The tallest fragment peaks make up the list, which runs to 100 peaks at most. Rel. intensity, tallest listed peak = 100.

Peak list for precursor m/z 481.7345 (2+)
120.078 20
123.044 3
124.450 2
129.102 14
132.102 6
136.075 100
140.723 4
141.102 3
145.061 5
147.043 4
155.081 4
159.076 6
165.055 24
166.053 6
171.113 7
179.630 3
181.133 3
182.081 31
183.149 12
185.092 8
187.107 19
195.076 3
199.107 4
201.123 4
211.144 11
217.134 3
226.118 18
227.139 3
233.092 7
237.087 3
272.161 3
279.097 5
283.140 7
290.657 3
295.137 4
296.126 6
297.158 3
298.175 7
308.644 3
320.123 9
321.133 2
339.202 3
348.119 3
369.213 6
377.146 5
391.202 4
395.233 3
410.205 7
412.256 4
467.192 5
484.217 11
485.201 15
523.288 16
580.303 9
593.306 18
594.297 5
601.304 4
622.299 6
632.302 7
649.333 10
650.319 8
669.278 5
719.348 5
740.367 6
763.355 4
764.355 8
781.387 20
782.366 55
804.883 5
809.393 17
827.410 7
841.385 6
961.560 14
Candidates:
1. LPSPQGSNY 98%
Mods: none; Formula: C42H63N11O15; Theoretical neutral mass: 961.4505 Da; Matched intensity: 39%; Backbone bonds with an ion: 7 of 8; Taxon: Homo sapiens
What each peak is:
mz,ion
136.08,immonium Y
182.08,y1
183.15,a2
211.14,b2
279.10,y2-NH3
283.14,internal PQG
296.13,y2
298.18,b3
395.23,b4
410.21,internal PSPQ
484.22,internal PQGSN
523.29,b5
580.30,b6
649.33,b7-H2O
650.32,b7-NH3
764.36,b8-NH3
781.39,b8

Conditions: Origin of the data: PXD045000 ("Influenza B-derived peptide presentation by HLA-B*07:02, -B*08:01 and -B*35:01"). The sample was obtained from Homo sapiens. Conditions of this sample: strain: C1R.B*35:01; material: B-lymphoblastoid cells; genotype: transfected with HLA-B*35:01; treatment: uninfected; extract: HLA class I peptides immunopurified with W6/32 antibody; fraction: pool 8. Protease: none. The experiment used Q Exactive as its mass spectrometer.